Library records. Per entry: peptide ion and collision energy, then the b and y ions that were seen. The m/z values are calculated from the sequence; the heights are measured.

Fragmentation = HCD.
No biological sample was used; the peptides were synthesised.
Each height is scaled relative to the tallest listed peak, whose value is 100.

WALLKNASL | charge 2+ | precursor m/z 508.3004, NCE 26
132.102 / 16.0 y(1)
219.134 / 15.0 y(2)
258.124 / 69.0 b(2)
371.208 / 21.0 b(3)
379.742 / 3.0 y(7)^2+
399.237 / 1.0 b(7)^2+
404.214 / 2.0 y(4)
442.753 / 4.0 b(8)^2+
484.292 / 5.0 b(4)
532.309 / 27.0 y(5)
612.387 / 2.0 b(5)
645.393 / 50.0 y(6)
726.430 / 2.0 b(6)
758.477 / 100.0 y(7)
797.467 / 10.0 b(7)
829.514 / 46.0 y(8)
884.499 / 13.0 b(8)

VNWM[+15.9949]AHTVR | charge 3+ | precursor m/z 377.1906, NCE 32
175.119 / 80.0 y(1)
214.119 / 16.0 b(2)
256.651 / 20.0 y(4)^2+
274.187 / 19.0 y(2)
292.169 / 9.0 y(5)^2+
365.687 / 15.0 y(6)^2+
375.235 / 60.0 y(3)
458.727 / 8.0 y(7)^2+
512.294 / 57.0 y(4)
515.748 / 4.0 y(8)^2+
583.331 / 100.0 y(5)
730.366 / 25.0 y(6)

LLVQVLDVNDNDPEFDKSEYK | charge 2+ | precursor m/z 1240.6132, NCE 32
147.113 / 4.0 y(1)
227.175 / 51.0 b(2)
310.176 / 14.0 y(2)
326.244 / 26.0 b(3)
439.219 / 8.0 y(3)
454.302 / 40.0 b(4)
526.251 / 16.0 y(4)
553.371 / 31.0 b(5)
654.346 / 24.0 y(5)
666.455 / 8.0 b(6)
686.307 / 1.0 y(11)^2+
769.373 / 15.0 y(6)
781.482 / 14.0 b(7)
850.376 / 3.0 y(14)^2+
880.550 / 5.0 b(8)
907.889 / 1.0 y(15)^2+
916.441 / 13.0 y(7)
964.431 / 5.0 y(16)^2+
1013.966 / 4.0 y(17)^2+
1045.484 / 2.0 y(8)
1077.995 / 5.0 y(18)^2+
1127.529 / 6.0 y(19)^2+
1142.536 / 100.0 y(9)
1257.563 / 6.0 y(10)
1338.690 / 3.0 b(12)
1371.606 / 13.0 y(11)
1486.633 / 7.0 y(12)
1600.676 / 21.0 y(13)
1699.745 / 11.0 y(14)
1814.771 / 15.0 y(15)
1927.856 / 13.0 y(16)

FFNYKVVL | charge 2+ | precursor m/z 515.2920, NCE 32
132.102 / 94.0 y(1)
231.170 / 38.0 y(2)
295.144 / 74.0 b(2)
350.676 / 5.0 b(5)^2+
400.211 / 6.0 b(6)^2+
409.187 / 62.0 b(3)
458.334 / 45.0 y(4)
572.250 / 32.0 b(4)
621.397 / 28.0 y(5)
700.345 / 23.0 b(5)
735.440 / 63.0 y(6)
799.414 / 100.0 b(6)
882.508 / 26.0 y(7)
898.482 / 30.0 b(7)

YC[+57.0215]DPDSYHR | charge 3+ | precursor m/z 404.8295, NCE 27
156.593 / 3.0 y(2)^2+
175.119 / 19.0 y(1)
238.124 / 3.0 y(3)^2+
281.640 / 13.0 y(4)^2+
312.178 / 26.0 y(2)
324.101 / 8.0 b(2)
339.154 / 6.0 y(5)^2+
387.680 / 100.0 y(6)^2+
439.128 / 14.0 b(3)
445.194 / 25.0 y(7)^2+
475.241 / 17.0 y(3)
525.209 / 15.0 y(8)^2+
536.181 / 2.0 b(4)
562.273 / 41.0 y(4)
651.208 / 2.0 b(5)
677.300 / 31.0 y(5)
738.240 / 2.0 b(6)
774.353 / 60.0 y(6)
889.380 / 4.0 y(7)

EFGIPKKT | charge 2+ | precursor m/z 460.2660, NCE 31
120.066 / 11.0 y(1)
237.158 / 5.0 y(4)^2+
248.160 / 40.0 y(2)
277.118 / 6.0 b(2)
293.700 / 1.0 y(5)^2+
322.211 / 1.0 y(6)^2+
334.140 / 13.0 b(3)
376.255 / 10.0 y(3)
395.745 / 6.0 y(7)^2+
400.737 / 4.0 b(7)^2+
473.308 / 100.0 y(4)
586.392 / 4.0 y(5)
643.414 / 21.0 y(6)
790.482 / 3.0 y(7)
800.466 / 4.0 b(7)

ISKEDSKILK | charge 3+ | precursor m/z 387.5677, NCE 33
147.113 / 82.0 y(1)
201.123 / 8.0 b(2)
251.192 / 3.0 y(4)^2+
260.197 / 54.0 y(2)
294.708 / 33.0 y(5)^2+
329.218 / 15.0 b(3)
373.281 / 39.0 y(3)
394.711 / 6.0 b(7)^2+
451.253 / 3.0 b(8)^2+
458.261 / 5.0 b(4)
480.790 / 27.0 y(8)^2+
501.376 / 10.0 y(4)
524.306 / 47.0 y(9)^2+
573.288 / 62.0 b(5)
588.408 / 26.0 y(5)
660.320 / 3.0 b(6)
703.435 / 36.0 y(6)
788.415 / 24.0 b(7)
832.477 / 100.0 y(7)
901.499 / 12.0 b(8)

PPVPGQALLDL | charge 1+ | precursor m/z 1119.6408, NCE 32
195.113 / 10.0 b(2)
247.129 / 2.0 y(2)
294.181 / 46.0 b(3)
360.213 / 2.0 y(3)
391.234 / 12.0 b(4)
448.255 / 12.0 b(5)
473.297 / 1.0 y(4)
544.334 / 2.0 y(5)
576.314 / 26.0 b(6)
647.351 / 32.0 b(7)
672.393 / 2.0 y(6)
760.435 / 30.0 b(8)
826.467 / 100.0 y(8)
873.519 / 18.0 b(9)
925.535 / 6.0 y(9)
988.546 / 37.0 b(10)
1022.588 / 6.0 y(10)

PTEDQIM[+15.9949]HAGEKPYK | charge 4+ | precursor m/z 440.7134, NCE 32
147.113 / 57.5 y(1)
199.108 / 29.8 b(2)
204.118 / 31.9 y(3)^2+
310.176 / 34.0 y(2)
310.500 / 4.3 y(8)^3+
328.150 / 17.0 b(3)
361.198 / 6.4 y(6)^2+
396.716 / 10.6 y(7)^2+
407.229 / 100.0 y(3)
443.177 / 46.8 b(4)
465.246 / 72.4 y(8)^2+
484.711 / 8.5 b(8)^2+
521.249 / 6.4 y(13)^3+
535.324 / 19.2 y(4)
538.763 / 51.1 y(9)^2+
571.236 / 42.6 b(5)
595.305 / 23.4 y(10)^2+
659.335 / 4.3 y(11)^2+
677.309 / 4.3 b(12)^2+
684.320 / 10.6 b(6)
716.848 / 25.5 y(12)^2+
721.388 / 34.0 y(6)
781.369 / 8.5 y(13)^2+
792.425 / 36.2 y(7)
929.484 / 14.9 y(8)

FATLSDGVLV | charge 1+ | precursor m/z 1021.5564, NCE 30
219.113 / 20.0 b(2)
231.170 / 22.0 y(2)
320.160 / 100.0 b(3)
433.245 / 17.0 b(4)
635.304 / 15.0 b(6)
692.325 / 30.0 b(7)
791.393 / 28.0 b(8)